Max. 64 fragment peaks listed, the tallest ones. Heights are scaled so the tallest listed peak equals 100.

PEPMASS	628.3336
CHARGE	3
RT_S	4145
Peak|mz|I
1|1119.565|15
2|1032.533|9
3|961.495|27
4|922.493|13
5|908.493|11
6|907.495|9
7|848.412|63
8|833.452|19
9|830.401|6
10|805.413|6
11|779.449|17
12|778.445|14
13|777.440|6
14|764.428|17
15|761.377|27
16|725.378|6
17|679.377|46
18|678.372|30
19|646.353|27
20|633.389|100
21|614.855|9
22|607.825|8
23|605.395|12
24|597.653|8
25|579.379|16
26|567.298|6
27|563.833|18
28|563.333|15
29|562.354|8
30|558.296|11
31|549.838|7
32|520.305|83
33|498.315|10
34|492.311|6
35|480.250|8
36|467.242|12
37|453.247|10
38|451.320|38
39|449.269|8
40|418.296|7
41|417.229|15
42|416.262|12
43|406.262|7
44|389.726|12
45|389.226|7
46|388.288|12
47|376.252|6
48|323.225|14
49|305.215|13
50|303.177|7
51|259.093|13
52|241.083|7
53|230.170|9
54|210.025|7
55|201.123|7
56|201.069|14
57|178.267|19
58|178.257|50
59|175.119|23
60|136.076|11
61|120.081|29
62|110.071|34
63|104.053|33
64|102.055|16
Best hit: (+304.21)-SGAIMSALSDTEIQR
Match probability: 0.99
Monoisotopic mass: 1881.9791 Da | Precursor error: -0.1 ppm | Matched intensity: 47% | Bond coverage: 12 of 14 | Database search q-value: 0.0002
Peak annotations:
m/z 175.119: y(1) +R
m/z 303.177: y(2) +Q
m/z 416.262: y(3) +I
m/z 646.353: y(5) +TE
m/z 761.377: y(6) +D
m/z 848.412: y(7) +S
m/z 961.495: y(8) +L
m/z 1032.533: y(9) +A
m/z 1119.565: y(10) +S
m/z 449.269: b(2) +(+304.21)-SG
m/z 520.305: b(3) +A
m/z 633.389: b(4) +I
m/z 764.428: b(5) +M
m/z 922.493: b(7) +SA
m/z 830.401: y(7)-H2O
m/z 833.452: b(6)-H2O
m/z 492.311: a(3)
m/z 605.395: a(4)
m/z 201.123: internal LS
m/z 102.055: immonium E
m/z 104.053: immonium M
m/z 305.215: tag ion

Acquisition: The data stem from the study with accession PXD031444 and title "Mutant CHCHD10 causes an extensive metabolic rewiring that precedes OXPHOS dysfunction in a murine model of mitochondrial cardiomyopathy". Taxon: Mus musculus. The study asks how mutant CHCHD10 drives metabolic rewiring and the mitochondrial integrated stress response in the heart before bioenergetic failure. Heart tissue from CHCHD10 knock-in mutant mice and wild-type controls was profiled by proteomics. The sample: material: heart. Digestion protease: trypsin. Precursors were fragmented using HCD; instrument: Orbitrap Fusion Lumos.